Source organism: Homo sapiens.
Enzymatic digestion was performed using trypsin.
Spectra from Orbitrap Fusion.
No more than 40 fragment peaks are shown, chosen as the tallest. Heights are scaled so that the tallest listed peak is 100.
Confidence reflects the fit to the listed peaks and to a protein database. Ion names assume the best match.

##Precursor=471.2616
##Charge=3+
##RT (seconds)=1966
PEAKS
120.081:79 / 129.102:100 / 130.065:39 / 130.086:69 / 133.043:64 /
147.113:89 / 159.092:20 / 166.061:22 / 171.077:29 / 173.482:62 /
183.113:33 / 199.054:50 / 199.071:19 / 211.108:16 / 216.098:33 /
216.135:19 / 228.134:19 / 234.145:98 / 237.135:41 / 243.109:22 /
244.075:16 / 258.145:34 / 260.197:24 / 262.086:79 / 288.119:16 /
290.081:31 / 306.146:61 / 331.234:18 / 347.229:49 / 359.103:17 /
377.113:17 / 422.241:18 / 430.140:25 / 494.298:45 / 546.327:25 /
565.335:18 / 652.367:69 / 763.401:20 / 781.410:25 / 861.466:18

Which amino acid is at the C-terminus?
Lysine, symbol K.

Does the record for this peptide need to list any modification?
None.

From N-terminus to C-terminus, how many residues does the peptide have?
12 residues.

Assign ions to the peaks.
129.102	y1-18
130.086	y1-17
147.113	y1
159.092	imm W
237.135	b2
260.197	y2
331.234	y3
546.327	y5
861.466	y8

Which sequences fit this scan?
VHKWSEVNTAIK (0.99)

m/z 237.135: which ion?
The m/z 237.135 peak is b2, meaning the first 2 residues (VH), charge 1+.

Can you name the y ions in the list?
y1, y2, y3, y5 and y8.